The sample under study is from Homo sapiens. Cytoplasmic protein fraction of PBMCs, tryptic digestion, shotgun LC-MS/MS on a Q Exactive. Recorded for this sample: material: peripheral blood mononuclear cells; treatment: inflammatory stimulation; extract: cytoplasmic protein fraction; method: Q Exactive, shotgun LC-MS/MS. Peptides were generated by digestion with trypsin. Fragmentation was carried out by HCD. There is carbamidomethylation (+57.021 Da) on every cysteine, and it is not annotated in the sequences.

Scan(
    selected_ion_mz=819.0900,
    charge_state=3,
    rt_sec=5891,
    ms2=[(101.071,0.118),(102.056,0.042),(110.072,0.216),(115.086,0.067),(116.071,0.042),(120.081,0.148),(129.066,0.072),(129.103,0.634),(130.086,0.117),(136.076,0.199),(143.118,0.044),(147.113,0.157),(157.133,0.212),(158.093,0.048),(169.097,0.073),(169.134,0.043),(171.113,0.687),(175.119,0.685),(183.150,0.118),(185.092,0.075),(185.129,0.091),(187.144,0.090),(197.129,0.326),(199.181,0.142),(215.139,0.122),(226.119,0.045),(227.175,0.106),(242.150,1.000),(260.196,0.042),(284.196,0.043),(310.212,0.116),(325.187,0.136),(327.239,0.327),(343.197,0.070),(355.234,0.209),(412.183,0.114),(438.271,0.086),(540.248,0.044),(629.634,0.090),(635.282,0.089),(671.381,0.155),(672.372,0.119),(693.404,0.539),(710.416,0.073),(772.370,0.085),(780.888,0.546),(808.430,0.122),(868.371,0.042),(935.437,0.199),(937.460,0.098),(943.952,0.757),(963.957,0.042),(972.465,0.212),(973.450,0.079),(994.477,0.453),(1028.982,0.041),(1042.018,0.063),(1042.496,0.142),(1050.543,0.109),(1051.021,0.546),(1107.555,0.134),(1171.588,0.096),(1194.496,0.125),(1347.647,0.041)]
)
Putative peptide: LGAILTPNDGRCHLEDNLYKR
Posterior probability: 0.99
Other candidates: none
Modified residues: only the fixed ones | Formula: C105H171N33O33S | Calculated mass: 2454.2438 Da | Bond coverage: 11 of 20 | Organism: Homo sapiens | Precursor neutral mass: 2454.248 Da | Order not fixed by the main ion series: P7-D9, G10-R11, C12-E15, N17-K20
Fragment assignments: 242.150 -> b3; 943.952 -> y15++; 171.113 -> b2; 175.119 -> y1; 780.888 -> y12++; 1051.021 -> y17++; 693.404 -> y5; 994.477 -> y16++; 327.239 -> a4; 197.129 -> int(LT-H2O); 110.072 -> imm(H); 157.133 -> int(AI-CO); 355.234 -> b4; 935.437 -> y15-NH3++; 136.076 -> imm(Y); 199.181 -> int(IL-CO); 1042.496 -> y17-NH3++; 1107.555 -> y18++; 808.430 -> y6; 215.139 -> int(LT); 101.071 -> int(GA-CO); 227.175 -> int(IL); 1171.588 -> y20++; 185.129 -> int(AI); 187.144 -> int(LT-CO); 772.370 -> y12-NH3++; 129.066 -> int(GA); 1042.018 -> y17-H2O++; 158.093 -> y1-NH3; 143.118 -> a2; 102.056 -> imm(E); 1347.647 -> y10